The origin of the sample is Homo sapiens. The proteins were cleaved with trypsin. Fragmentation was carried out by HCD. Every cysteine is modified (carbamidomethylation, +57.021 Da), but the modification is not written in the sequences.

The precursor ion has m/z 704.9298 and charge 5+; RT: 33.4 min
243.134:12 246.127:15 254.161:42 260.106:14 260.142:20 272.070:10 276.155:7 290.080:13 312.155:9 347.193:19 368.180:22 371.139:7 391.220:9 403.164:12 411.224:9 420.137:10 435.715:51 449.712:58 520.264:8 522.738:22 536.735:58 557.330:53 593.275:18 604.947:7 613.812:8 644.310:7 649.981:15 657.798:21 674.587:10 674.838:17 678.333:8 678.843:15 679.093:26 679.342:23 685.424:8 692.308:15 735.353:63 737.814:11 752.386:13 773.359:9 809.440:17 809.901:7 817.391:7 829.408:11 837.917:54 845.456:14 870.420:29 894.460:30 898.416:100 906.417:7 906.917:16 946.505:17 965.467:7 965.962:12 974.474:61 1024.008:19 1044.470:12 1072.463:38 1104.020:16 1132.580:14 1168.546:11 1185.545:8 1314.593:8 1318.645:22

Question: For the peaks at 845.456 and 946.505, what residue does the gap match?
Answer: Delta = 101.049; match: threonine (T) (residue mass 101.048).

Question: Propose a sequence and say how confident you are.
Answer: [Carbamyl]-RPHETGGYMLECVCLGNGKGEWTCKPIAEK - very high, 99%

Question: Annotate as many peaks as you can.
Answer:
- y2, 276.155
- y3, 347.193
- y5, 557.330
- y6, 685.424
- y7, 845.456
- y8, 946.505
- y9, 1132.580
- y11, 1318.645
- y13^2, 752.386
- y15^2, 837.917
- y16^2, 894.460
- y17^2, 974.474
- y17^3, 649.981
- y18^2, 1024.008
- y19^2, 1104.020
- y20^2, 1168.546
- b9, 1072.463
- b9^2, 536.735
- b10, 1185.545
- b10^2, 593.275
- b11, 1314.593
- b11^2, 657.798
- b12^2, 737.814
- y15-17^2, 829.408
- y17-18^2, 965.467
- y17-17^2, 965.962
- a9, 1044.470
- LE internal, 243.134
- CV internal, 260.106
- EC-18 internal, 272.070
- EC internal, 290.080
- LEC internal, 403.164
- PIAE internal, 411.224
- CVC internal, 420.137